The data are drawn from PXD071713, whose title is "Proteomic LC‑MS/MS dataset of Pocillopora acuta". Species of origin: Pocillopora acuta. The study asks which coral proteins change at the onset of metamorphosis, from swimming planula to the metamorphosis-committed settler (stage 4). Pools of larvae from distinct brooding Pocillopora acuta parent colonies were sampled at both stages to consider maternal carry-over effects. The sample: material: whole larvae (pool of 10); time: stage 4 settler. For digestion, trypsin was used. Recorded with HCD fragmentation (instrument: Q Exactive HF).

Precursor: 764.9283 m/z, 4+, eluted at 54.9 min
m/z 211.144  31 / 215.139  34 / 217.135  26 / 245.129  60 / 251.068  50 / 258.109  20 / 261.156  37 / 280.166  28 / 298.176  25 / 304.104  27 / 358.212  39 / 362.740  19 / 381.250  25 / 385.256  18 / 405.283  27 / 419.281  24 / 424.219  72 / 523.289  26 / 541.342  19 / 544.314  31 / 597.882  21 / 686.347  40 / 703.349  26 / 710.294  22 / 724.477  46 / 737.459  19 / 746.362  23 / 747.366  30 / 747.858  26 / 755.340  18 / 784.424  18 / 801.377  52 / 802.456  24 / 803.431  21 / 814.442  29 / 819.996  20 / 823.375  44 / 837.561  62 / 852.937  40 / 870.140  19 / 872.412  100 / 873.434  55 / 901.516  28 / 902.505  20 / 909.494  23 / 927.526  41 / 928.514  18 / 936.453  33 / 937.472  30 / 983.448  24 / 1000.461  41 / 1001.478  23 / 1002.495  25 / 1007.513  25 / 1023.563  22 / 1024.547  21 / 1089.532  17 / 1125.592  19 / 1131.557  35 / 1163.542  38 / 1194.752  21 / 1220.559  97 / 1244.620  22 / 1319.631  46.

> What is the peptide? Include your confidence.
SKKPAVLIPFLPLSFVVGYQADYVYGGK
Est. probability: 99%

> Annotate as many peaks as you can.
y8: 872.412
y11: 1220.559
y4: 424.219
b8: 837.561
y7: 801.377
y12: 1319.631
b7: 724.477
y9: 1000.461
y6: 686.347
internal-IPF: 358.212
y10: 1163.542
y3: 261.156
internal-PLSFV: 544.314
internal-PLS-18: 280.166
y5: 523.289
internal-PAVL: 381.250
internal-PLS: 298.176
y9-17: 983.448
b8^2: 419.281
b11^2: 597.882
b11: 1194.752
b15^2: 819.996
b14-18^2: 737.459
b7^2: 362.740
b10^2: 541.342

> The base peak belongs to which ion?
The signal at m/z 872.412 corresponds to y8, namely the last 8 residues (ADYVYGGK), charge 1+.

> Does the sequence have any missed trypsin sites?
Missed cleavages: 1; C-terminal to K2.